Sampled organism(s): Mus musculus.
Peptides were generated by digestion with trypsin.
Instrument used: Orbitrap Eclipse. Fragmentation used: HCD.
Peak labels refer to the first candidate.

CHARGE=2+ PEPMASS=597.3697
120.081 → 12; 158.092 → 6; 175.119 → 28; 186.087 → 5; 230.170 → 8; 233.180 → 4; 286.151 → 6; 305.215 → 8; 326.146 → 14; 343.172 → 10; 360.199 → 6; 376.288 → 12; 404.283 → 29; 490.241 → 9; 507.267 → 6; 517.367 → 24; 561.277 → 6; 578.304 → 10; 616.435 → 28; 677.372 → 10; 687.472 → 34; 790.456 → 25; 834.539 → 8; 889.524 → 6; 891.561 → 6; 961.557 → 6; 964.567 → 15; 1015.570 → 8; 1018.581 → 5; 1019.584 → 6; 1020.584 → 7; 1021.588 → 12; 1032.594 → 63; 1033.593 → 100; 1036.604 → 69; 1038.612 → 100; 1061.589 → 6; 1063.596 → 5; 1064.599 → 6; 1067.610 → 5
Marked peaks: y1 175.12; y3 360.20; y4 507.27; y5 578.30; y6 677.37; y7 790.46; b1 404.28; b2 517.37; b3 616.44; b4 687.47; b5 834.54; b6 891.56; y1-NH3 158.09; y2-NH3 286.15; y3-NH3 343.17; y4-NH3 490.24; y5-NH3 561.28; a1 376.29; imm(F) 120.08; whole tag 305.22
Candidate: (+304.21)-VLVAFGQR
Confidence: secure, 99%
Molecular formula: C49[13C]7H93N13[15N]2O13 | Precursor error: -0.4 ppm | Bond coverage: 7 of 7 | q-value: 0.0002 | Protein match: Trafficking protein particle complex subunit 4 (Trappc4, Q9ES56) | Position in protein: 47-54 | Measured neutral mass: 1192.725 Da